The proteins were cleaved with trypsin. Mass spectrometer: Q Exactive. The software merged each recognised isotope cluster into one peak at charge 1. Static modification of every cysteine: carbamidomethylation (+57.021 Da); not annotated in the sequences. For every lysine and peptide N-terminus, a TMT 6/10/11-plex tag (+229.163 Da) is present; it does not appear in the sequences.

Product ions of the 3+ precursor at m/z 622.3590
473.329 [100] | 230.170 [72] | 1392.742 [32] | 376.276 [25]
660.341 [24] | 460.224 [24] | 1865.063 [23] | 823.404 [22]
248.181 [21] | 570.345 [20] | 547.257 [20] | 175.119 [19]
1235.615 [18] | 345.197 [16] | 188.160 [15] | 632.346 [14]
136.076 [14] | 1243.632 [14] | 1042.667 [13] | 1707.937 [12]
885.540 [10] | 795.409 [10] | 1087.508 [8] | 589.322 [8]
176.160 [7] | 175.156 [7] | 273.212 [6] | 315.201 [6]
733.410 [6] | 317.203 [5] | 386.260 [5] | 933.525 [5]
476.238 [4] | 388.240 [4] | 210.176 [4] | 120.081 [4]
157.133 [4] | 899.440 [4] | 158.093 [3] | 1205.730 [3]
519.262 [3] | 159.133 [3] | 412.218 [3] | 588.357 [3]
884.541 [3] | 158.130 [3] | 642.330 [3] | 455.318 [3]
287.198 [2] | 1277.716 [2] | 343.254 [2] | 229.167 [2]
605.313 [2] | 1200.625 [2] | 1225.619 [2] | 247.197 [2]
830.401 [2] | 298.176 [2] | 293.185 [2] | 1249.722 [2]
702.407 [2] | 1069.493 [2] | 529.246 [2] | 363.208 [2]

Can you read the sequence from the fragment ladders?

The precursor ion (m/z 622.3590, charge 3+) has a neutral mass of 1864.055 Da.

We read the y series from the C-terminus, starting from water plus a proton (19.018):
y1 376.276: +357.258 = K(+229.16)
y2 473.329: +97.053 = P
y3 588.357: +115.028 = D
y5 1042.667: +454.310 = a gap that may be K(+229.16) + P (this step gives no order)
y6 1205.730: +163.063 = Y
Between the last y ion and the whole peptide (MH+): 659.33 = a gap that this step does not resolve

b ladder (N-terminus first), start = proton (1.007):
b1 345.197: +344.190 = D with the terminal +229.16
b2 460.224: +115.027 = D
b3 547.257: +87.033 = S
b4 660.341: +113.084 = L/I
b5 823.404: +163.063 = Y
b7 1277.716: +454.312 = a gap that may be K(+229.16) + P (this step gives no order)
b8 1392.742: +115.026 = D
From the final b ion to the whole peptide (MH+ minus water): 454.31 = a gap that may be K(+229.16) + P (this step gives no order)

That gives DDSLY{454.312}DPK; these steps do not settle the rest. Read L as L or I.

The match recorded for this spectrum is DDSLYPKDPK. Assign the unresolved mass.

454.312 Da is PK(tmt), whose residues add up to 454.311.
Calculated mass 1864.055 Da; observed 1864.055 Da.

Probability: 0.99
Interpreted peaks:
136.076 → immonium Y
230.170 → tag ion
317.203 → a1
345.197 → b1
376.276 → y1
455.318 → y2-H2O
460.224 → b2
473.329 → y2
519.262 → a3
529.246 → b3-H2O
547.257 → b3
570.345 → y3-H2O
588.357 → y3
632.346 → a4
642.330 → b4-H2O
660.341 → b4
733.410 → internal YPKD
795.409 → a5
823.404 → b5
1042.667 → y5
1205.730 → y6
1249.722 → a7
1277.716 → b7
1392.742 → b8
1865.063 → prec